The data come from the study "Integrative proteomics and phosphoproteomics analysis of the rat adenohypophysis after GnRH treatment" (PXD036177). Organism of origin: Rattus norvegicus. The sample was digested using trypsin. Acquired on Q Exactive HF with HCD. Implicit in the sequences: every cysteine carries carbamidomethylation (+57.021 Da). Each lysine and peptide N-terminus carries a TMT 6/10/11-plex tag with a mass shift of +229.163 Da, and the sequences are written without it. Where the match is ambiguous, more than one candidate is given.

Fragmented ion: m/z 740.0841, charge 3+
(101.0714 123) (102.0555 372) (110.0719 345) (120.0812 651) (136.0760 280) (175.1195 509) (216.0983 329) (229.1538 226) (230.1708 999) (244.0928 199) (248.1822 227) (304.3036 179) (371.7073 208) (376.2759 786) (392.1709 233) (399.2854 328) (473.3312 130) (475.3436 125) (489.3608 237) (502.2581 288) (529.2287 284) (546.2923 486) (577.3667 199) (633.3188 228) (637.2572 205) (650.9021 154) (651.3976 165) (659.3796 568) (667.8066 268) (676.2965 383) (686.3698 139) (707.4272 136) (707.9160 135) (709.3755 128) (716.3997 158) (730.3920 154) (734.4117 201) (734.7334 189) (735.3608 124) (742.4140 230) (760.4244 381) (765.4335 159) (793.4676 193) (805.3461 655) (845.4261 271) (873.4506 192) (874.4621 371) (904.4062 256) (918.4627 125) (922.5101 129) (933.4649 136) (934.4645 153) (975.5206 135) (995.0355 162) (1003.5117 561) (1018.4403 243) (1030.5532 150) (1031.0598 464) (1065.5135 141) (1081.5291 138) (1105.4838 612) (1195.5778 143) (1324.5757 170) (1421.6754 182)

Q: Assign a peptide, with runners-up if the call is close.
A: PIKPMQFLGDEETVR
Est. probability: 99%

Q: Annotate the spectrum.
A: {"101.0714": "imm(Q)", "102.0555": "imm(E)", "120.0812": "imm(F)", "175.1195": "y1", "230.1708": "intact tag", "399.2854": "b3++", "577.3667": "b6++", "633.3188": "y5", "650.9021": "b7++", "651.3976": "b7++ iso1", "707.4272": "b8++", "734.4117": "p-NH3+++", "793.4676": "b10++", "918.4627": "y8", "922.5101": "b12++", "1065.5135": "y9", "1421.6754": "y12"}

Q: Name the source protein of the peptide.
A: Phosphoglycerate mutase 1 (Pgam1, P25113), residues 226 to 240.

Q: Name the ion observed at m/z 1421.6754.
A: Peak m/z 1421.6754 -> y12: the last 12 residues (PMQFLGDEETVR), charge 1+.